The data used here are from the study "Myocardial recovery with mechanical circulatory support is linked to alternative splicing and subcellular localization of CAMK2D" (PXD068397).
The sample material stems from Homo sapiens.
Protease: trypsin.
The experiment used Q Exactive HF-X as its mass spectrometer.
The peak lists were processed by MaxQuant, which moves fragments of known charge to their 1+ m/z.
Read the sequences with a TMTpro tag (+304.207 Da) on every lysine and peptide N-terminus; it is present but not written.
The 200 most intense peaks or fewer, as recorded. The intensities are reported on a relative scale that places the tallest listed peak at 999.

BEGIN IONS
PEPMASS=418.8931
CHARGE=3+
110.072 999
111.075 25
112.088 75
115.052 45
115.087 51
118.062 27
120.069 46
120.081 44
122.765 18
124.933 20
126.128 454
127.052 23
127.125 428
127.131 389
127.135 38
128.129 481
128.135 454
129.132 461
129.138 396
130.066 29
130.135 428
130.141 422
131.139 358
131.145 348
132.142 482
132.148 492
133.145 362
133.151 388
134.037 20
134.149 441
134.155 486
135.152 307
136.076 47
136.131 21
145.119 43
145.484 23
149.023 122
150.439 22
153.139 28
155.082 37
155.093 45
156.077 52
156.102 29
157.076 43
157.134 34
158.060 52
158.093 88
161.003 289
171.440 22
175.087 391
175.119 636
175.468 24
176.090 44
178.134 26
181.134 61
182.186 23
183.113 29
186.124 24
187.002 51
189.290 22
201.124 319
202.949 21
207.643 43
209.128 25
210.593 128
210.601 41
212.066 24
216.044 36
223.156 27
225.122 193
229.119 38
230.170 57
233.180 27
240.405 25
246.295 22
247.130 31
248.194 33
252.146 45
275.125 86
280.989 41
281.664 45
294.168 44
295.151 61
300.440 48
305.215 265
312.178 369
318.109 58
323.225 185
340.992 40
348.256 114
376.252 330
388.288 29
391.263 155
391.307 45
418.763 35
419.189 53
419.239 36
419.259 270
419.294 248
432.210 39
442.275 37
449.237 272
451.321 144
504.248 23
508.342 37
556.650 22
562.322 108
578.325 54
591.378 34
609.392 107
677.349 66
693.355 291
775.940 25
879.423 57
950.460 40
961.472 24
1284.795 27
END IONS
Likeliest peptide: AW(ox)DLHHR
ID confidence: 0.90
Competing matches: none
Backbone bonds with an ion: 6 of 6; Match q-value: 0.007; Protein match: Dual specificity calcium/calmodulin-dependent 3',5'-cyclic nucleotide phosphodiesterase 1C (PDE1C, Q14123); Residues: 383-389; Organism: Homo sapiens; Precursor neutral mass: 1253.657 Da; Order not fixed by the main ion series: none
Peak annotations:
- 110.072: imm. H
- 111.075: imm. H 13C
- 112.088: imm. R-NH3
- 126.128: tag reporter
- 127.125: tag reporter
- 127.131: tag reporter
- 127.135: tag reporter
- 128.129: tag reporter
- 128.135: tag reporter
- 129.132: tag reporter
- 129.138: tag reporter
- 130.135: tag reporter
- 130.141: tag reporter
- 131.139: tag reporter
- 131.145: tag reporter
- 132.142: tag reporter
- 132.148: tag reporter
- 133.145: tag reporter
- 133.151: tag reporter
- 134.149: tag reporter
- 134.155: tag reporter
- 135.152: tag reporter
- 158.093: y1-NH3
- 175.119: y1
- 201.124: int. DL-CO
- 225.122: y3(2+)
- 229.119: int. DL
- 247.130: int. HH-CO
- 275.125: int. HH
- 281.664: y4(2+)
- 294.168: y2-H2O
- 295.151: y2-NH3
- 305.215: intact tag
- 312.178: y2
- 318.109: int. W(ox)D
- 348.256: a1
- 376.252: b1
- 432.210: y3-NH3
- 449.237: y3
- 562.322: y4
- 578.325: b2
- 677.349: y5
- 693.355: b3
- 879.423: y6